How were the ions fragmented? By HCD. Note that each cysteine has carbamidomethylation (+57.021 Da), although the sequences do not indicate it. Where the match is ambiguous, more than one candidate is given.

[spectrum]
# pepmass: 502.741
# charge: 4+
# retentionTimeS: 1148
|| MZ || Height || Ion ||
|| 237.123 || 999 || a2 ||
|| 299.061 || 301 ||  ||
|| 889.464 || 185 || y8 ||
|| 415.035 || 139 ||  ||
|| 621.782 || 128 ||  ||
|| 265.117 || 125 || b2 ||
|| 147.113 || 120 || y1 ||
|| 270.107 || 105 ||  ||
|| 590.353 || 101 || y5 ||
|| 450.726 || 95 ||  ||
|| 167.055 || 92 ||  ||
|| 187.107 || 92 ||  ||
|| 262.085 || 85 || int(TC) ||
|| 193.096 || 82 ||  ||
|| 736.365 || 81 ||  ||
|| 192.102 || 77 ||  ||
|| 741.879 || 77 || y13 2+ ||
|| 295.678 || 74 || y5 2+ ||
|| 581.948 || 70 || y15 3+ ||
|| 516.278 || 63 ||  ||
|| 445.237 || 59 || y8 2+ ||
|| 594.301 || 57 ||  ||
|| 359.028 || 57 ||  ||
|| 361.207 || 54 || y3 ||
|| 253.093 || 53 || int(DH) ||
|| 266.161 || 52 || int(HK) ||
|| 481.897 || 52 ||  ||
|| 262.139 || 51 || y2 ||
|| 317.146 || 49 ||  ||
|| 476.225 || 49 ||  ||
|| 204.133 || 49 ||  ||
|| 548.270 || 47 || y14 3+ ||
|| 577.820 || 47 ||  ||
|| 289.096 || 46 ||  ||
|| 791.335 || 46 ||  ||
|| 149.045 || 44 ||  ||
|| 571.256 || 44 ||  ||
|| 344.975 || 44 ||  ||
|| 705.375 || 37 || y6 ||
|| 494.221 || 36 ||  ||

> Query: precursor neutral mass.
2006.935 Da, i.e. (m/z − 1.00728) × 4.

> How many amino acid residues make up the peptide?
Length: 17 residues.

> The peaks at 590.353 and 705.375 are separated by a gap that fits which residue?
gap=115.022; residue=asparagine (N) with deamidation; residue mass=115.027

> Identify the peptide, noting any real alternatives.
TYTCNVDHKPSN(deam)TKVDK - firm, 99%

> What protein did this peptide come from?
Immunoglobulin heavy constant gamma 2 (IGHG2, P01859), residues 80 to 96 (not unique: other genes encoding it, 1).

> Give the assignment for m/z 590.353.
It is y5 at m/z 590.353: the last 5 residues (TKVDK), charge 1+.

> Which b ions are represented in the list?
b2.

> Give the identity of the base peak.
That's a2 at m/z 237.123, in other words the first 2 residues (TY), charge 1+, minus CO.